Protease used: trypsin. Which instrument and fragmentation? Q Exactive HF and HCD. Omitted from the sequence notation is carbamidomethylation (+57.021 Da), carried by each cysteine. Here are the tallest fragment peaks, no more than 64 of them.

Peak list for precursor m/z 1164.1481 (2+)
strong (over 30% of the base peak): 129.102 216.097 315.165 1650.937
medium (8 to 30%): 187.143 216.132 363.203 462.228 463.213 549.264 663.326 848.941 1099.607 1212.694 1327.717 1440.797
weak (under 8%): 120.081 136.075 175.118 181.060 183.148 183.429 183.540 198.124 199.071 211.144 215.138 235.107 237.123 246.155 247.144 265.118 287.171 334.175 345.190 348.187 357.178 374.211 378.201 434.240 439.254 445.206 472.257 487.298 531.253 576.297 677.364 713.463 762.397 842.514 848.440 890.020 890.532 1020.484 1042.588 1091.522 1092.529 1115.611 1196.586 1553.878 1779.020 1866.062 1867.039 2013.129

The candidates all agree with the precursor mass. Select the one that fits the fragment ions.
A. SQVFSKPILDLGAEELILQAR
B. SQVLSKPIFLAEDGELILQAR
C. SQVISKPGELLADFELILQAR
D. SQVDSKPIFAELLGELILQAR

Answer: A
Matched b and y fragment ions: 23 for A, 10 for B, 9 for C and 9 for D.

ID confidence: firm, 99%
Assigned peaks:
m/z 175.118: y1
m/z 246.155: y2
m/z 374.211: y3
m/z 487.298: y4
m/z 713.463: y6
m/z 842.514: y7
m/z 1042.588: y9
m/z 1099.607: y10
m/z 1212.694: y11
m/z 1327.717: y12
m/z 1440.797: y13
m/z 1553.878: y14
m/z 1650.937: y15
m/z 1779.020: y16
m/z 890.020: y16++
m/z 1866.062: y17
m/z 2013.129: y18
m/z 216.097: b2
m/z 315.165: b3
m/z 462.228: b4
m/z 549.264: b5
m/z 677.364: b6
m/z 1115.611: b10
m/z 199.071: b2-NH3
m/z 445.206: b4-NH3
m/z 531.253: b5-H2O
m/z 287.171: a3
m/z 434.240: a4
m/z 183.148: int PI-CO
m/z 198.124: int SK-H2O
m/z 211.144: int PI
m/z 216.132: int SK
m/z 235.107: int FS
m/z 247.144: int VF
m/z 334.175: int VFS
m/z 345.190: int FSK-H2O
m/z 357.178: int DLGA
m/z 363.203: int FSK
m/z 439.254: int PILD
m/z 120.081: F immonium